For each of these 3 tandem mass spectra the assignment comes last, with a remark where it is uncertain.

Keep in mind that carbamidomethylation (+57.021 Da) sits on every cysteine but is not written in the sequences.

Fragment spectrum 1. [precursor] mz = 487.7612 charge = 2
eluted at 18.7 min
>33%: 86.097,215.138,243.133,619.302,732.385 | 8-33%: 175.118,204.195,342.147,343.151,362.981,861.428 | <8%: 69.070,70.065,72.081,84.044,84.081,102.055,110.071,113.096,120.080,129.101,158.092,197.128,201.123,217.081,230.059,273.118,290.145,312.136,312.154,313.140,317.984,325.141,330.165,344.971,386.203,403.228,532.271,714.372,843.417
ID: IEISELN(+0.98)R
Assignment confidence: confident, 99%
Molecular formula: C41H71N11O16 | Calculated mass: 973.5080 Da | Backbone bonds with an ion: 7 of 7 | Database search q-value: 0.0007
Peak assignments:
Imm-E-H2O: 84.044
Imm-L/I: 86.097
Imm-E: 102.055
y1-NH3: 158.092
y1: 175.118
internal IS: 201.123
a2: 215.138
internal SE: 217.081
b2: 243.133
y2-NH3: 273.118
y2: 290.145
internal EIS-H2O: 312.154
internal EIS: 330.165
y3-NH3: 386.203
y3: 403.228
y4: 532.271
y5: 619.302
y6-H2O: 714.372
y6: 732.385
y7-H2O: 843.417
y7: 861.428

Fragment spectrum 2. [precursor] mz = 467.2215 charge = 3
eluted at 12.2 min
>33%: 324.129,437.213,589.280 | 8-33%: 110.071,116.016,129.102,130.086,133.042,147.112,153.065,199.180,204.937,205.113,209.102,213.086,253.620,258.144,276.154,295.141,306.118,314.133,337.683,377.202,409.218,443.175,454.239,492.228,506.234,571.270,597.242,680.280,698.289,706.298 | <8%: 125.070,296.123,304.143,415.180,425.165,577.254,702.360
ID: HADICTLPDTEK
Assignment confidence: confident, 99%
Molecular formula: C58H94N16O22S | Calculated mass: 1398.6449 Da | Backbone bonds with an ion: 10 of 11 | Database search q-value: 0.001 | From protein: Albumin (ALB, P02769) | Species: Bos taurus | Termini: one end was not made by the enzyme
Peak assignments:
Imm-H: 110.071
y1-H2O: 129.102
y1-NH3: 130.086
Imm-C(cam): 133.042
y1: 147.112
b2: 209.102
internal PD: 213.086
y2-H2O: 258.144
y2: 276.154
y5 2+: 295.141
internal PDT-H2O: 296.123
b3-H2O: 306.118
internal PDT: 314.133
b3: 324.129
y3: 377.202
a4: 409.218
b4: 437.213
internal PDTE: 443.175
y4: 492.228
y5-H2O: 571.270
y5: 589.280
b5: 597.242
b6-H2O: 680.280
b6: 698.289
y6: 702.360

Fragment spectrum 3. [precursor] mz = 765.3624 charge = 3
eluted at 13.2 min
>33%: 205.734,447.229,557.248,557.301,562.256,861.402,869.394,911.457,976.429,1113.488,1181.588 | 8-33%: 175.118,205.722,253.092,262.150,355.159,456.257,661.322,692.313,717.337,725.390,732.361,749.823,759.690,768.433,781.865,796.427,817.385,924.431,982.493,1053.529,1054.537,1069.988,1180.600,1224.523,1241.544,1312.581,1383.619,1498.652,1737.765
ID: unassigned

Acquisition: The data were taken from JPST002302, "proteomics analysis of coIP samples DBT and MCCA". Sample from Mus musculus. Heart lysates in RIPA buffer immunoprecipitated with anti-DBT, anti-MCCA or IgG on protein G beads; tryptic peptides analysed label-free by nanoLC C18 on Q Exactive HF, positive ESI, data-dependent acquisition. Experimental condition: genotype: wild type; treatment: anti-DBT antibody pull-down. Digestion enzyme: trypsin. Fragmentation: HCD.